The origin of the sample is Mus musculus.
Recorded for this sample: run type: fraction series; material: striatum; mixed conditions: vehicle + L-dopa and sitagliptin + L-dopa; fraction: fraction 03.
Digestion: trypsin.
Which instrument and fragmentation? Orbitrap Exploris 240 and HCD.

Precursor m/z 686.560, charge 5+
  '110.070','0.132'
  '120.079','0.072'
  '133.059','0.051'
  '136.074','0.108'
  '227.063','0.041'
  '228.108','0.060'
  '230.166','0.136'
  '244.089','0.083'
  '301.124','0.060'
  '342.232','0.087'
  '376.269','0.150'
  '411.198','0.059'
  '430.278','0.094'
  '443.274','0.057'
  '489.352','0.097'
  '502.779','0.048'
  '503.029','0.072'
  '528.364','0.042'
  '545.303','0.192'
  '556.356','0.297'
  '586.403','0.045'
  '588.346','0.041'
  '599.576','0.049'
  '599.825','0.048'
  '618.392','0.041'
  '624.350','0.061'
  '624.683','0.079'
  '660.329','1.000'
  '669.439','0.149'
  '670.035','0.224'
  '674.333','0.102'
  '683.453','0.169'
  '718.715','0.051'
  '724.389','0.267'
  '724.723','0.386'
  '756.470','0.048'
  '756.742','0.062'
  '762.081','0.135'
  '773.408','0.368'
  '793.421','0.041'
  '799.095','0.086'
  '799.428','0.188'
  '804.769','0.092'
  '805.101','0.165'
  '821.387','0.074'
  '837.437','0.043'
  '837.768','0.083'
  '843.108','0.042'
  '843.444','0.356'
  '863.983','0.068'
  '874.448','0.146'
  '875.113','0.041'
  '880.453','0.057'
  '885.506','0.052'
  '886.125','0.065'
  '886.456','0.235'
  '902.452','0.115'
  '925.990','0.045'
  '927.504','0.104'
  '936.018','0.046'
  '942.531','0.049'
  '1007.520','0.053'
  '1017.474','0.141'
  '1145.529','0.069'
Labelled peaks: y1 = 376.269, y2 = 489.352, y3 = 618.392, y13++ = 936.018, y13+++ = 624.350, y14+++ = 670.035, y15+++ = 724.389, y16+++ = 762.081, y17+++ = 804.769, y18+++ = 843.108, y19+++ = 886.125, b2 = 430.278, b3 = 545.303, b4 = 660.329, b5 = 773.408, b6 = 902.452, b7 = 1017.474, b8 = 1145.529, y13-NH3++ = 927.504, Imm-H = 110.070, Imm-Y = 136.074, tag ion = 230.166, y13+++ isotope = 624.683, y15+++ isotope = 724.723, y17+++ isotope = 805.101
Sequence: (tmt)-SIDDLEDQLYHQLEQNRRLTNELK(tmt)
Assignment confidence: confident, 99%
Also possible: none
Calculated monoisotopic mass: 3427.8101 Da; Order not fixed by the main ion series: S1-I2, Q12-N21